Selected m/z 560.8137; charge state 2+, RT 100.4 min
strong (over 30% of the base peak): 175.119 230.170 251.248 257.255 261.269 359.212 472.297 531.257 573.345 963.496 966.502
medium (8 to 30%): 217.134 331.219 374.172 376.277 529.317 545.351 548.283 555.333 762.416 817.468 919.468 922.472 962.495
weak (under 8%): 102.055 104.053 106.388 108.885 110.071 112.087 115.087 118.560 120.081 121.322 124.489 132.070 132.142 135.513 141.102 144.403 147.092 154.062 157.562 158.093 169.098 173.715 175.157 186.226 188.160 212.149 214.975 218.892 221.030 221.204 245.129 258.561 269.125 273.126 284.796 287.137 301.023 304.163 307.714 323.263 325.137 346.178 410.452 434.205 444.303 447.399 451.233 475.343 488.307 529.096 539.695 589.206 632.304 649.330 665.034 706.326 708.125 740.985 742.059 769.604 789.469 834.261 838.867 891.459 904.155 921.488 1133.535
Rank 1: [TMT6plex]-ELTPFER
Match probability: 0.99
Other contenders: none close
Modified residues: a TMT 6/10/11-plex tag on the N-terminus | Error: +0.1 ppm | Intensity explained: 38% | Bonds covered: 6 of 6 | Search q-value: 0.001
Annotation: 102.055 = E immonium | 112.087 = R-NH3 immonium | 120.081 = F immonium | 158.093 = y1-NH3 | 175.119 = y1 | 230.170 = cleaved tag | 287.137 = y2-NH3 | 304.163 = y2 | 331.219 = a1 | 346.178 = internal TPF | 359.212 = b1 | 374.172 = internal PFE | 434.205 = y3-NH3 | 444.303 = a2 | 451.233 = y3 | 472.297 = b2 | 531.257 = y4-NH3 | 545.351 = a3 | 548.283 = y4 | 555.333 = b3-H2O | 573.345 = b3 | 632.304 = y5-NH3 | 649.330 = y5 | 762.416 = y6 | 789.469 = a5 | 817.468 = b5

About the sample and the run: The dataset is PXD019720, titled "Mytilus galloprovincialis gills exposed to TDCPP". The sample material stems from Mytilus galloprovincialis. The sample: run type: fraction series; material: gills; mixed conditions: control, solvent control (acetone) and TDCPP 10 µg/L at 7 and 28 days; extract: high pH reversed-phase peptide fraction; fraction: fraction 3. Proteins were digested with trypsin. Acquisition instrument: LTQ Orbitrap Elite.